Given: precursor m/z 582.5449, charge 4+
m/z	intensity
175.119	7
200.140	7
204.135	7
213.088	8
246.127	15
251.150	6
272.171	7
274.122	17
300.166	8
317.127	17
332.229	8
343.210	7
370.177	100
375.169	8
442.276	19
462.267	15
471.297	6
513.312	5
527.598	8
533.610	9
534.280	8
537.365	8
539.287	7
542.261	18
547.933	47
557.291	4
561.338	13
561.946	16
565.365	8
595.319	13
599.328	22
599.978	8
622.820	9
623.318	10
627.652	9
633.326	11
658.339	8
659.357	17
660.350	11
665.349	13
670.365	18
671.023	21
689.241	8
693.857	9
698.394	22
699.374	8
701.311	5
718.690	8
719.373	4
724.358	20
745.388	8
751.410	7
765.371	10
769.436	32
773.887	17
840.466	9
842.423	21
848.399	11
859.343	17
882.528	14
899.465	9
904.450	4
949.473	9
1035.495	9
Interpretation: (carb)-LC(cam)LTLHNNEGSYLAHTQGKK (high, 99%)
Explained intensity: 34% | Backbone bonds with an ion: 11 of 19 | Protein match: Splicing factor 3A subunit 2 (SF3A2, Q15428) | Position in protein: 58-77 | Protein's organism: Homo sapiens | Stretches of unproven order: T4-L5, N7-E9, G10-Y12, T16-Q17, G18-K20
What each peak is: 769.44 [y7] | 698.39 [y6] | 671.02 [y18^3+] | 842.42 [y15^2+] | 724.36 [y19^3+] | 442.28 [y4-18] | 773.89 [y14^2+] | 317.13 [b2] | 561.95 [y15^3+] | 882.53 [y8] | 561.34 [y5] | 595.32 [y11^2+] | 633.33 [y17^3+] | 765.37 [y14-17^2+] | 949.47 [y17^2+] | 375.17 [internal C(cam)LT] | 332.23 [y3] | 751.41 [y7-18] | 272.17 [y5-18^2+]

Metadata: The sample comes from Homo sapiens. Cleavage enzyme: trypsin. Spectra were acquired by HCD fragmentation.